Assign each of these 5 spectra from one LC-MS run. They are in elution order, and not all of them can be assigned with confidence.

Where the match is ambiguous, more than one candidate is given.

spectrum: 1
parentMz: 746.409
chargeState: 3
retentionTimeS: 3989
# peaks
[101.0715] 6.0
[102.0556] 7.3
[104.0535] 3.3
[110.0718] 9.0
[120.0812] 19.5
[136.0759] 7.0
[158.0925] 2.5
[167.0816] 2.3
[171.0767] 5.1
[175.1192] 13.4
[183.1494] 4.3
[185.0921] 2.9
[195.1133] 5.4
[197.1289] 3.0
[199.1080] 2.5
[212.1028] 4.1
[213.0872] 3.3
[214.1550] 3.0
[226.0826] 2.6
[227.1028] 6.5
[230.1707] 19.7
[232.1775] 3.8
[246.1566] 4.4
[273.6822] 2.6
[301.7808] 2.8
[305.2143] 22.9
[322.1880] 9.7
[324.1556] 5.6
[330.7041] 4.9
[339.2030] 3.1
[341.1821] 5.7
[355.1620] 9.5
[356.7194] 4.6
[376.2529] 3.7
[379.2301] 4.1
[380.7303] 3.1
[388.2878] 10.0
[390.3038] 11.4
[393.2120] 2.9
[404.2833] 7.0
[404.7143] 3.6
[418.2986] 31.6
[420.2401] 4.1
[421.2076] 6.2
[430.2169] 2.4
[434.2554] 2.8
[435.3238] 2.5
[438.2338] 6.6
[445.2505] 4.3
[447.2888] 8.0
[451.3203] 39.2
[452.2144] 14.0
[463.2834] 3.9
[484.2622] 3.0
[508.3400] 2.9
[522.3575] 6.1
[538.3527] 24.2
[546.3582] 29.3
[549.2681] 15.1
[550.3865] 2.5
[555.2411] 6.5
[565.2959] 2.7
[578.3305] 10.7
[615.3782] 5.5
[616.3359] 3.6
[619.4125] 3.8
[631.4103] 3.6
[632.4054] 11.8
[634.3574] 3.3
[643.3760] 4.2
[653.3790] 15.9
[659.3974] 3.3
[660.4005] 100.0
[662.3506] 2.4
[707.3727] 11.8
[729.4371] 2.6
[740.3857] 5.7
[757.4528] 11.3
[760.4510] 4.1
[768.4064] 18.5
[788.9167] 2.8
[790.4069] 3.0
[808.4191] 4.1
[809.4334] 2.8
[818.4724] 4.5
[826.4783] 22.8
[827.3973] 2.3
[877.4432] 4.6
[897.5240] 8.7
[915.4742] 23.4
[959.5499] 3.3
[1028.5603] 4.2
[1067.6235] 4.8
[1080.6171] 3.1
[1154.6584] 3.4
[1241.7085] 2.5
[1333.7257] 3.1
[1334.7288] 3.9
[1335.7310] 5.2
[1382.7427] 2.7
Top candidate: (+304.21)-IQNPPPEQIFDDSK(+304.21) at M+1
Est. probability: 99%
Bonds covered: 10 of 13
Measured neutral mass: 2236.205 Da (M+1 peak)
Ion assignments:
ion	m/z
Imm-Q	101.0715
Imm-E	102.0556
Imm-F	120.0812
int(PP)	195.1133
int(PE-28)	199.1080
int(NP)	212.1028
int(PE)	227.1028
cleaved tag	305.2143
int(PPE)	324.1556
int(PEQ)	355.1620
a1	390.3038
b1	418.2986
int(PPPE)	421.2076
y1	451.3203
int(PPEQ)	452.2144
y2	538.3527
b2	546.3582
int(PPPEQ)	549.2681
int(PPEQI)	565.2959
a3	632.4054
b3-17	643.3760
y3	653.3790
b3	660.4005
int(PPPEQI)	662.3506
y10(2+)	740.3857
b4	757.4528
y4	768.4064
y11(2+)	788.9167
y5	915.4742
y6	1028.5603

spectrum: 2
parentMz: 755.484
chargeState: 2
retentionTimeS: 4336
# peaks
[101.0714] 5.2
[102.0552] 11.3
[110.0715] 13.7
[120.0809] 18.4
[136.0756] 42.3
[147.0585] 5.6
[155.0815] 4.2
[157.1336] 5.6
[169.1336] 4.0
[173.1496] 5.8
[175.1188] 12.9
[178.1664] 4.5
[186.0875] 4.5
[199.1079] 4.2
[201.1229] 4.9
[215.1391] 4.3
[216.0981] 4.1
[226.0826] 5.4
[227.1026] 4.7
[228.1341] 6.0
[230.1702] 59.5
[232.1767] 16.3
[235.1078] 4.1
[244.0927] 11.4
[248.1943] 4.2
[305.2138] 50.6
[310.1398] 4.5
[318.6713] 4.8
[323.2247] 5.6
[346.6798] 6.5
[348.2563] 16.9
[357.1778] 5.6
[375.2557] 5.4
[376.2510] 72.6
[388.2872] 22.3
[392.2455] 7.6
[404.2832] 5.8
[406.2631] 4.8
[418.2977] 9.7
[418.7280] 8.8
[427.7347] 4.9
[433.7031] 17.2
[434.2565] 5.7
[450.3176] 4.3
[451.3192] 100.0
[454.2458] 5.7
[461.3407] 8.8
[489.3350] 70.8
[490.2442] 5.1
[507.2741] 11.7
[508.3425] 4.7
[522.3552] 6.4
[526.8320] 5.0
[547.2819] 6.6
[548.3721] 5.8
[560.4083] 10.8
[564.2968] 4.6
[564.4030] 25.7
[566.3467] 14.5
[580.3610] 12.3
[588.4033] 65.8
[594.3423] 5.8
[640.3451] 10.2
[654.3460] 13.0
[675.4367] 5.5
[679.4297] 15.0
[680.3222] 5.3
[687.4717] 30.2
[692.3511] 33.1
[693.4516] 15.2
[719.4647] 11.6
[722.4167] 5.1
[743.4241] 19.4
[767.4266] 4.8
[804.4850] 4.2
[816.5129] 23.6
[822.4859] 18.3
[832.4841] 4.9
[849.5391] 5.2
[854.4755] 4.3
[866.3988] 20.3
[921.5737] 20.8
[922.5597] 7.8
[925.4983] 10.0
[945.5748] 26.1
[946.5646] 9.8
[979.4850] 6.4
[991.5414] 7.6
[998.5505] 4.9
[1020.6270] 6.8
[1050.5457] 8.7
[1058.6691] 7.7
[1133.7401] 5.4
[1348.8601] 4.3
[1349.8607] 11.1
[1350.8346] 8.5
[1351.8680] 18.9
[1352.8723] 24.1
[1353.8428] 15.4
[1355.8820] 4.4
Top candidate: (+304.21)-ALVVEELK(+304.21) at M+1
Est. probability: 99%
Bonds covered: 7 of 7
Measured neutral mass: 1508.953 Da (M+1 peak)
Ion assignments:
ion	m/z
Imm-E	102.0552
cleaved tag	305.2138
a1	348.2563
b1	376.2510
y1	451.3192
a2	461.3407
b2	489.3350
a3	560.4083
y2	564.4030
b3	588.4033
y3-18	675.4367
b4	687.4717
y3	693.4516
y4-18	804.4850
b5	816.5129
y4	822.4859
y6	1020.6270

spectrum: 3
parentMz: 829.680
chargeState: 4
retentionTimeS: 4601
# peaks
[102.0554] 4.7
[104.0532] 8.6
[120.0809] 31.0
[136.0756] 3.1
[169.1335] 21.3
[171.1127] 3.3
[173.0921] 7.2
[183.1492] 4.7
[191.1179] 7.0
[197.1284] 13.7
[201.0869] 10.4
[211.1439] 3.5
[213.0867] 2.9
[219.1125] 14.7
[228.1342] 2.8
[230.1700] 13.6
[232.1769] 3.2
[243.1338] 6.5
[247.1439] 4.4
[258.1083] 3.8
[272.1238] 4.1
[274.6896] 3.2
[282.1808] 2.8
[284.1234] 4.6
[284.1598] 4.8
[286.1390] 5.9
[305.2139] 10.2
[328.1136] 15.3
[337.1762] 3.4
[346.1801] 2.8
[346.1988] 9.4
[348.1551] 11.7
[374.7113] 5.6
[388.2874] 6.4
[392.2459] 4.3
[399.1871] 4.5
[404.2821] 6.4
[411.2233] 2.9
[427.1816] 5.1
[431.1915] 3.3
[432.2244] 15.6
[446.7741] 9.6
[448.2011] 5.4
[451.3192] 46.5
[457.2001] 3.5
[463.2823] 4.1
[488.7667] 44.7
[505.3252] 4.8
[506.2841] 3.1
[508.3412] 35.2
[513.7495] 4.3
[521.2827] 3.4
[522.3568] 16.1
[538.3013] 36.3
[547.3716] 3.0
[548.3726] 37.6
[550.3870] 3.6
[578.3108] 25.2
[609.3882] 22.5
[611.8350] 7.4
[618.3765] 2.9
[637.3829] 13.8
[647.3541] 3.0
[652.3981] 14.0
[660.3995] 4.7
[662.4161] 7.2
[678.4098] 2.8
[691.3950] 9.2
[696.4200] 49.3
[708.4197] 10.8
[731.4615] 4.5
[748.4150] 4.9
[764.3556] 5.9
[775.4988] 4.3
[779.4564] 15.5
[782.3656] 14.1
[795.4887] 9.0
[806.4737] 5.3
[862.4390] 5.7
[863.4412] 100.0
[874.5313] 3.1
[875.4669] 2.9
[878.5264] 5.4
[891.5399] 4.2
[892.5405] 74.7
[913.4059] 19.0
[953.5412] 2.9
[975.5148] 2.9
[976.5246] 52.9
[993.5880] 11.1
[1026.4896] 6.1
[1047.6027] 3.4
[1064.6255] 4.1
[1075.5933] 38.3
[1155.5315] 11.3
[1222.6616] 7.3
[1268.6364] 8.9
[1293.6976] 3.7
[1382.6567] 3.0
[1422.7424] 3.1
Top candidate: (+304.21)-TDC(+57.02)TMLEINPLAETSTN(+0.98)QLVAADAK(+304.21)
Est. probability: 50%
Next best: (+304.21)-TDC(+57.02)TMLEINPLAETSTNQLVAADAK(+304.21) at M+1 (confidence 15%); (+304.21)-TDC(+57.02)TMLEINPLAETSTNQ(+0.98)LVAADAK(+304.21) (confidence 15%); (+304.21)-TDC(+57.02)TMLEIN(+0.98)PLAETSTNQLVAADAK(+304.21) (confidence 5%)
A deamidated peptide is hard to tell from a heavier isotope of the unmodified one.
Measured neutral mass: 3314.691 Da
Ion assignments (top candidate):
ion	m/z
Imm-E	102.0554
Imm-M	104.0532
cleaved tag	305.2139
y4-17(2+)	346.1988
y1	451.3192
y2-17	505.3252
b2	521.2827
y2	522.3568
y3	637.3829
y4-17	691.3950
y4	708.4197
b4-18	764.3556
y5	779.4564
b4	782.3656
y6	878.5264
b5	913.4059
b6	1026.4896
b7	1155.5315
b9	1382.6567

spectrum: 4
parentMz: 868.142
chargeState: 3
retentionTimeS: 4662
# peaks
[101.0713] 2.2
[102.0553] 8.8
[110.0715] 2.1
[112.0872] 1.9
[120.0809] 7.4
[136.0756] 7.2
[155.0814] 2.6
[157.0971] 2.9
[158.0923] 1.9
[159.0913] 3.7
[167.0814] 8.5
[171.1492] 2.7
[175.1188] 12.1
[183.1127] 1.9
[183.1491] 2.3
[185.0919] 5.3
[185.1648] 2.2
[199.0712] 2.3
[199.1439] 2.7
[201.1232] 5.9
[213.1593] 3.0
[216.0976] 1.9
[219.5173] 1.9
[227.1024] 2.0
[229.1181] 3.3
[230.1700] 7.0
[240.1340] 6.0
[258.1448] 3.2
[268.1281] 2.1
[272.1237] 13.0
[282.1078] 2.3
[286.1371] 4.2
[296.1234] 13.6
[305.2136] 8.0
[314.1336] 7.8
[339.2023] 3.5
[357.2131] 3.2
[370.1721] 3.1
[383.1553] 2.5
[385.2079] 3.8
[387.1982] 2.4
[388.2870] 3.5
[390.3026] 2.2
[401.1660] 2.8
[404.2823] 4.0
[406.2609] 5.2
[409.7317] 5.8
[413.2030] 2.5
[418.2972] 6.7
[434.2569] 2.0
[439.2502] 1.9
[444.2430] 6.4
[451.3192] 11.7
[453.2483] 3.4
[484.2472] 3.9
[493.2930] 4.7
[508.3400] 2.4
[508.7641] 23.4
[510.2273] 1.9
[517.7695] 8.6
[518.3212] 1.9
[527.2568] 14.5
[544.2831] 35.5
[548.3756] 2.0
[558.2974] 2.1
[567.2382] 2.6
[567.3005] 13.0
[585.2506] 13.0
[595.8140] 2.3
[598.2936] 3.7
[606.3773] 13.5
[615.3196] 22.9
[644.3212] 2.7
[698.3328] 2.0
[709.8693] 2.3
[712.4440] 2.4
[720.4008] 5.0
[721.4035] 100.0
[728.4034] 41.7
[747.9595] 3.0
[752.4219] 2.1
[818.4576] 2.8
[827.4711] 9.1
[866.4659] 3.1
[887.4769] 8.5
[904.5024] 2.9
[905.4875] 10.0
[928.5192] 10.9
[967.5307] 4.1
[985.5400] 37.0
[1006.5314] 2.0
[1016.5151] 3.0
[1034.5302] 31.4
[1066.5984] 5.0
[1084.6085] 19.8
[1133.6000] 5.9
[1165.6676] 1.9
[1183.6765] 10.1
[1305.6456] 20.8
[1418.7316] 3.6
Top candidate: (+304.21)-TSLDPSEVGDIVVGTVIAPGSQR at M+1
Est. probability: 99%
Bonds covered: 18 of 22
Measured neutral mass: 2601.404 Da (M+1 peak)
Ion assignments:
ion	m/z
Imm-Q	101.0713
Imm-E	102.0553
Imm-R-17	112.0872
int(PG)	155.0814
int(VG)	157.0971
y1-17	158.0923
int(PS-18)	167.0814
int(VV-28)	171.1492
y1	175.1188
int(SL-18)	183.1127
int(PS)	185.0919
int(IV-28)	185.1648
int(VV)	199.1439
int(SL)	201.1232
int(IV)	213.1593
int(SQ)	216.0976
int(LD)	229.1181
int(VGT-18)	240.1340
int(VGT)	258.1448
int(EVG-18)	268.1281
int(VGD)	272.1237
int(EVG)	286.1371
int(PSE-18)	296.1234
cleaved tag	305.2136
int(PSE)	314.1336
int(IAPG)	339.2023
int(VVGT)	357.2131
int(PGSQ)	370.1721
int(VGDI)	385.2079
int(EVGD)	401.1660
b1	406.2609
int(SLDP)	413.2030
b2	493.2930
y5-17	527.2568
y5	544.2831
int(PSEVGD)	585.2506
y6-17	598.2936
b3	606.3773
y6	615.3196
b4	721.4035
y7	728.4034
b5	818.4576
y8	827.4711
b6-18	887.4769
b6	905.4875
y9	928.5192
y10-18	967.5307
y10	985.5400
a7	1006.5314
b7-18	1016.5151
b7	1034.5302
y11-18	1066.5984
y11	1084.6085
b8	1133.6000
y12-18	1165.6676
y12	1183.6765
b10	1305.6456
b11	1418.7316

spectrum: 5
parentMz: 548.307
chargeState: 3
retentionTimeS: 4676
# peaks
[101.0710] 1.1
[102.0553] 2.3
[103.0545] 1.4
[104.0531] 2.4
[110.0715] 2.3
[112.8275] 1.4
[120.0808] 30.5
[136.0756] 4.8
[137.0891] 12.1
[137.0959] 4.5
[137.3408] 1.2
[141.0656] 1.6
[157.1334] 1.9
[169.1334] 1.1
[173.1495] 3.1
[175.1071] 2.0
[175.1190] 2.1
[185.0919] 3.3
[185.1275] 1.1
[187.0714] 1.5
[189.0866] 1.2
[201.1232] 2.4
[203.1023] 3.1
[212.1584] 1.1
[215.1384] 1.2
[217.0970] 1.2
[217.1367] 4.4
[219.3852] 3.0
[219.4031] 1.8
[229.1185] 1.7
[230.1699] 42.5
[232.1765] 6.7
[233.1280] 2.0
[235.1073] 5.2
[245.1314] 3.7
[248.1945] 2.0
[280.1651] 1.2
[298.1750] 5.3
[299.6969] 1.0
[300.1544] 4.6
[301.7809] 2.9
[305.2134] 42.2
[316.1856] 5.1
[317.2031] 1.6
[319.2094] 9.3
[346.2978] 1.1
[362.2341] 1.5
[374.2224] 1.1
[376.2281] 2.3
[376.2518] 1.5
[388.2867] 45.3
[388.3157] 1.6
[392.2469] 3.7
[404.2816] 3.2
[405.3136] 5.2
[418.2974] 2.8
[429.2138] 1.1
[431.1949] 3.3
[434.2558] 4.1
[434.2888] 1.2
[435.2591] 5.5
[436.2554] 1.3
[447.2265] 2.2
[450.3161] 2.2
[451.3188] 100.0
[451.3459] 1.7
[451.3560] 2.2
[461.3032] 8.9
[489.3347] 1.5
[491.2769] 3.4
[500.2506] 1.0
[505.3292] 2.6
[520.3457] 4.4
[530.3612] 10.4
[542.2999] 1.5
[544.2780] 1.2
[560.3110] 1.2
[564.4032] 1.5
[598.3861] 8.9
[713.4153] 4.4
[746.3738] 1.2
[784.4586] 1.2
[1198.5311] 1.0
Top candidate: TTIMLADLADFK(+304.21)
Est. probability: 99%
Bonds covered: 8 of 11
Measured neutral mass: 1641.899 Da
Ion assignments:
ion	m/z
Imm-M	104.0531
Imm-F	120.0808
a2	175.1071
b2-18	185.0919
b2	203.1023
b3-18	298.1750
y2(2+)	299.6969
int(LAD)	300.1544
cleaved tag	305.2134
b3	316.1856
b4-18	429.2138
int(MLAD)	431.1949
y1-17	434.2888
b4	447.2265
y1	451.3188
y7(2+)	542.2999
b5	560.3110
y2	598.3861
y3	713.4153
b7	746.3738

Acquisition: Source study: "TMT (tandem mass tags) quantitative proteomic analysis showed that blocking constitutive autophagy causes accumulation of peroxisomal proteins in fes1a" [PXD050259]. Organism(s): Arabidopsis thaliana. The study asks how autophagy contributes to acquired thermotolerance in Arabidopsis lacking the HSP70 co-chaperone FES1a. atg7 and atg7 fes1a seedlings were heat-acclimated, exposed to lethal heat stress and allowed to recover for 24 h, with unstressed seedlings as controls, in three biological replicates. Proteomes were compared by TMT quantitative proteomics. The sample was digested using trypsin. Fragment spectra were generated by HCD and measured on Q Exactive HF.